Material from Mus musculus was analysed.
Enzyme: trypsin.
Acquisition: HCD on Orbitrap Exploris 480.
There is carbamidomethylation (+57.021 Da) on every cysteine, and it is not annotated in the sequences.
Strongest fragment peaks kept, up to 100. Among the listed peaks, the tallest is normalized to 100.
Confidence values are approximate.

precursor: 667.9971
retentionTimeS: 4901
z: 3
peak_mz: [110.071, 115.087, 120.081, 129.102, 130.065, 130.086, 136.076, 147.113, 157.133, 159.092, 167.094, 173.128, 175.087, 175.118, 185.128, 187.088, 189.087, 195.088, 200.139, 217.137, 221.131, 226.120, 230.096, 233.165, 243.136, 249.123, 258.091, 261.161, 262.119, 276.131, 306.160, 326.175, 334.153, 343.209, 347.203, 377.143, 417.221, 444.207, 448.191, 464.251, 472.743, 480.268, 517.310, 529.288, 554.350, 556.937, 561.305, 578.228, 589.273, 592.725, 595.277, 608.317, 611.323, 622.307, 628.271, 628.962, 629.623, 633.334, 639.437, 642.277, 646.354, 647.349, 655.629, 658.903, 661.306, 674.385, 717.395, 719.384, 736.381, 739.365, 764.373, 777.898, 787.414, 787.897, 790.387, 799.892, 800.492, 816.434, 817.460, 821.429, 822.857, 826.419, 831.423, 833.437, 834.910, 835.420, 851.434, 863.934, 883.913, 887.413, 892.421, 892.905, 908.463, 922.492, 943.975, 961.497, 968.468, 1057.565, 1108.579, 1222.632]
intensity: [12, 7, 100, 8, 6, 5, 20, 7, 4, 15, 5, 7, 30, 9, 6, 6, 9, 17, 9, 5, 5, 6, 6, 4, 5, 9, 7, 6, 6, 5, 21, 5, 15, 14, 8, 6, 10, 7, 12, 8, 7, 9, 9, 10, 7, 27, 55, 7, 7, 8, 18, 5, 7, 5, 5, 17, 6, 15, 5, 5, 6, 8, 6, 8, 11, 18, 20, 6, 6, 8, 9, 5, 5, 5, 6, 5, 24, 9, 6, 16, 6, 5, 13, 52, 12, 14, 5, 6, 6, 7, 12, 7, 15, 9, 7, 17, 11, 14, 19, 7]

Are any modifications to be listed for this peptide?
Nope.

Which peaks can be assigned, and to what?
120.081 = imm(F), 833.437 = y7, 306.160 = a2, 1108.579 = y9, 595.277 = b4, 961.497 = y8, 334.153 = b2, 159.092 = imm(W), 343.209 = y3, 448.191 = b3, 834.910 = y14++, 110.071 = imm(H), 417.221 = y7++, 175.118 = y1, 480.268 = y4, 472.743 = y8-NH3++, 611.323 = y10++, 736.381 = y6, 377.143 = NFD internal, 608.317 = y5, 777.898 = y13++

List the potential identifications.
FWNFDALFQPQQHPAR
Conf.: 99%